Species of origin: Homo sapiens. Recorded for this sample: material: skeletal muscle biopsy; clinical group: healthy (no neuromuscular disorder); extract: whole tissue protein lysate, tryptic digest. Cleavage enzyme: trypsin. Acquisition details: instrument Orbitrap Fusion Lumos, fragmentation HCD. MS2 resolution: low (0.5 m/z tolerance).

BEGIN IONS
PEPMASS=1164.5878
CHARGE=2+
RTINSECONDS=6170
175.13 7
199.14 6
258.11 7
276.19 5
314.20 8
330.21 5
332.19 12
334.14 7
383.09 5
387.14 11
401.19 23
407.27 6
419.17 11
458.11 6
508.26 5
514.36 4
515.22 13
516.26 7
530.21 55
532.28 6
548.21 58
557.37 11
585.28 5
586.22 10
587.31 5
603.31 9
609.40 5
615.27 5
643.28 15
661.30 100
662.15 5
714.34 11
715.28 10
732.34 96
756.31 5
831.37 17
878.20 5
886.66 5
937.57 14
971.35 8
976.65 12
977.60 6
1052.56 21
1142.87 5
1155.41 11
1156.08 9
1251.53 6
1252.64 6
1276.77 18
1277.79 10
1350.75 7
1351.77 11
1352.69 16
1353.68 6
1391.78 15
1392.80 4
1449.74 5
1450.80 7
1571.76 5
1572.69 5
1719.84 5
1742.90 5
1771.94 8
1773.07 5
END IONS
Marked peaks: 175.13 -> y1, 530.21 -> y4, 976.65 -> y8, 1276.77 -> y12, 1391.78 -> y13, 1771.94 -> y17, 886.66 -> y17^2, 401.19 -> b3, 557.37 -> b4, 937.57 -> b8, 1052.56 -> b9, 1352.69 -> b13, 1155.41 -> parent-H2O^2, 977.60 -> y8+i, 1277.79 -> y12+i, 1353.68 -> b13+i, 1392.80 -> y13+i, 1773.07 -> y17+i
Peptide call: (+27.99)-VSWRPPADDGGADILGYILER (25%); VS(+27.99)WRPPADDGGADILGYILER (5%)